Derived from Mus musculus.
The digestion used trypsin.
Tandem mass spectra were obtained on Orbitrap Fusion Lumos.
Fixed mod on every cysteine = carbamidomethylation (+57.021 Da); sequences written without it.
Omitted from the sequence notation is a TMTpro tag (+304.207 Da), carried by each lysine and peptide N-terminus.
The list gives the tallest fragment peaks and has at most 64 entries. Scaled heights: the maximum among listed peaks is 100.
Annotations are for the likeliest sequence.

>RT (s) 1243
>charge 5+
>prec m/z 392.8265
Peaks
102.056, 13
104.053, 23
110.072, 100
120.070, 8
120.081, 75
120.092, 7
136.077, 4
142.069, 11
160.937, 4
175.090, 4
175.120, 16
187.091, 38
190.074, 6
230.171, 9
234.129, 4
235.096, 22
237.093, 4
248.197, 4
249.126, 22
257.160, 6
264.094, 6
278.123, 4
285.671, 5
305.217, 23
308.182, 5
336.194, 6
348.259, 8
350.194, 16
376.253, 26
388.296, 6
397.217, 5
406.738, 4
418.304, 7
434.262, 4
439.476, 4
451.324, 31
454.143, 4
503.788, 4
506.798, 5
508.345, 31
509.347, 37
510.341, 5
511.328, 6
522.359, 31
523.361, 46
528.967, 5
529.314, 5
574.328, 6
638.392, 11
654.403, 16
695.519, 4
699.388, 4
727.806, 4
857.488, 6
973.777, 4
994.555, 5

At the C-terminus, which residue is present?
The residue is arginine (R).

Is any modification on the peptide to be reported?
No modifications to list.

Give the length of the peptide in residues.
Its length is 11 residues.

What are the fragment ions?
102.056 = imm. E; 110.072 = imm. H; 120.081 = imm. F; 175.120 = y1; 257.160 = b2^2; 285.671 = b3^2; 305.217 = intact tag; 348.259 = a1; 350.194 = b4^2; 376.253 = b1; 406.738 = b5^2; 528.967 = y10^3; 699.388 = b4; 994.555 = y5-NH3

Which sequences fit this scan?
{"AHGELHEQFKR": "90%"}